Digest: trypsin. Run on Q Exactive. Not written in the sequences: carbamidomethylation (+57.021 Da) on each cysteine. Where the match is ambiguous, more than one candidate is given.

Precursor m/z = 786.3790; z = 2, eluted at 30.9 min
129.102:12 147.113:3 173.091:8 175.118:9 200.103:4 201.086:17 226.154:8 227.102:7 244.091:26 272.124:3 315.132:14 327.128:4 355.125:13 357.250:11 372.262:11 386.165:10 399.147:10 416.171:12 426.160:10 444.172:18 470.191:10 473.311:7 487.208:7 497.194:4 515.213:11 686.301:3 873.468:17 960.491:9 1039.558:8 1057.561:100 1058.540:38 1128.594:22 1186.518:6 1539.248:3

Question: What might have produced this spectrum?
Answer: AEDGAAPSPSSETPKK 0.99

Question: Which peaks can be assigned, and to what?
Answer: y1 (147.11) | y3 (372.26) | y4 (473.31) | y8 (873.47) | y9 (960.49) | y10 (1057.56) | y11 (1128.59) | b2 (201.09) | b5 (444.17) | b6 (515.21) | y1-18 (129.10) | y10-18 (1039.56) | b4-18 (355.13) | b5-18 (426.16) | b6-18 (497.19) | a2 (173.09) | int(GAA) (200.10) | int(PK) (226.15) | int(DGA) (244.09) | int(SPS) (272.12) | int(DGAA) (315.13)

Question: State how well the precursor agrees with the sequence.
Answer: Calculation gives m/z 786.3810, hence an error of -2.6 ppm.

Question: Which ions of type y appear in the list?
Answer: y1, y3, y4, y8, y9, y10 and y11.

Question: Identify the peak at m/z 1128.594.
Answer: m/z 1128.594 is due to y11, that is, the last 11 residues (APSPSSETPKK), charge 1+.

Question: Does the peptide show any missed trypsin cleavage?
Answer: 1, after K15.